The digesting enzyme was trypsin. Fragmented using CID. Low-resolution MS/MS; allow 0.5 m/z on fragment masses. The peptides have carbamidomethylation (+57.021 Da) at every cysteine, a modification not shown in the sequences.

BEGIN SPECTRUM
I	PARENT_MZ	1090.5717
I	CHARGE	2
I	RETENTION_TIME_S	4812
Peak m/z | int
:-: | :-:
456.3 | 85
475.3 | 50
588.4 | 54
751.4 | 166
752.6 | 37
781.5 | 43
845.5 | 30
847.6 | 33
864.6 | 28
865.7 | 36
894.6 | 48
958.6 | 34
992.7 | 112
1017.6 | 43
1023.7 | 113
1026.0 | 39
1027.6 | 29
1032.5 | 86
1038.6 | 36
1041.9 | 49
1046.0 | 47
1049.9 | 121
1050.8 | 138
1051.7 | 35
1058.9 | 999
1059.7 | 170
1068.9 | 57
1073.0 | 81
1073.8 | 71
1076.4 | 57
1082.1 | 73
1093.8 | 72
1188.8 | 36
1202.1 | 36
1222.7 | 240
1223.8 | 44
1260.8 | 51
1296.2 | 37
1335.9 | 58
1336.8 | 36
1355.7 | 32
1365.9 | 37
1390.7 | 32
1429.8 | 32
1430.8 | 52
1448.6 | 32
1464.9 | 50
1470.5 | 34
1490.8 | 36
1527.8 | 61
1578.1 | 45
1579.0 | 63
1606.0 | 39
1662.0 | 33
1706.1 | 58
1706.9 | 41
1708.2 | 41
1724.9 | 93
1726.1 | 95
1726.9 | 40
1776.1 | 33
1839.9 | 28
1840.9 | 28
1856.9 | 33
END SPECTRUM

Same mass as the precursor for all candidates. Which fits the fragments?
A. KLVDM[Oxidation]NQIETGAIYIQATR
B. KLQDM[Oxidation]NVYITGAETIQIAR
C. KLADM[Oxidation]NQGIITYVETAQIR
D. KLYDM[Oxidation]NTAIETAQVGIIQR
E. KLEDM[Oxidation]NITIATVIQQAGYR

The answer is A, KLVDM[Oxidation]NQIETGAIYIQATR.

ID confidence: firm
Peaks accounted for: 1222.7 [y11], 1059.7 [a9], 751.4 [y6], 992.7 [y9], 1726.1 [y15 iso1], 1724.9 [y15], 456.3 [b4], 1093.8 [y10], 1335.9 [y12], 1706.1 [b15], 588.4 [y5], 475.3 [y4], 1578.1 [y14], 1223.8 [y11 iso1], 752.6 [y6 iso1], 1188.8 [b10], 1336.8 [y12 iso1], 958.6 [b8], 847.6 [y7-NH3], 1429.8 [b13], 845.5 [b7], 1840.9 [y16 iso1], 864.6 [y7], 1839.9 [y16]